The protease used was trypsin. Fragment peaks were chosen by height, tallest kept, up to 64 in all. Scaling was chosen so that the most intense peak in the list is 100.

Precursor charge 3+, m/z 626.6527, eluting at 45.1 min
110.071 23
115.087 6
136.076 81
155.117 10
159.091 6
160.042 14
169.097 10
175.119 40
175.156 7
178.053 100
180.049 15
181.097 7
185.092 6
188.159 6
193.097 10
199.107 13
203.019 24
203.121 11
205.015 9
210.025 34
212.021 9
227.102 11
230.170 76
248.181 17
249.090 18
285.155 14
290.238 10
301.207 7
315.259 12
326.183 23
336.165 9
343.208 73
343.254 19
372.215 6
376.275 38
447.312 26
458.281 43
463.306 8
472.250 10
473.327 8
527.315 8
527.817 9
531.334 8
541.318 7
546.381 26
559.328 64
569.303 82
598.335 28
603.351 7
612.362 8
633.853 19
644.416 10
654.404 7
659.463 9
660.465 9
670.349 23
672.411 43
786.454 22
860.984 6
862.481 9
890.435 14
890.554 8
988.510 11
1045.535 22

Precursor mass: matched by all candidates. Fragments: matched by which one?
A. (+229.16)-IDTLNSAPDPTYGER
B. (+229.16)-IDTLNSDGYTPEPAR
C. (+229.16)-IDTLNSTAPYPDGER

(+229.16)-IDTLNSDGYTPEPAR, choice B.

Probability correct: 0.99
Annotated peaks: Imm-Y at 136.076, PA internal at 169.097, y1+ at 175.119, TP-H2O internal at 181.097, TP internal at 199.107, PE internal at 227.102, whole tag at 230.170, y5++ at 285.155, a1+ at 315.259, y3-NH3+ at 326.183, y3+ at 343.208, b1+ at 343.254, b2+ at 458.281, y4+ at 472.250, a3+ at 531.334, b3-H2O+ at 541.318, b3+ at 559.328, y5+ at 569.303, a4+ at 644.416, b4-H2O+ at 654.404, y6+ at 670.349, b4+ at 672.411, b5+ at 786.454, y8+ at 890.435, b7+ at 988.510, b8+ at 1045.535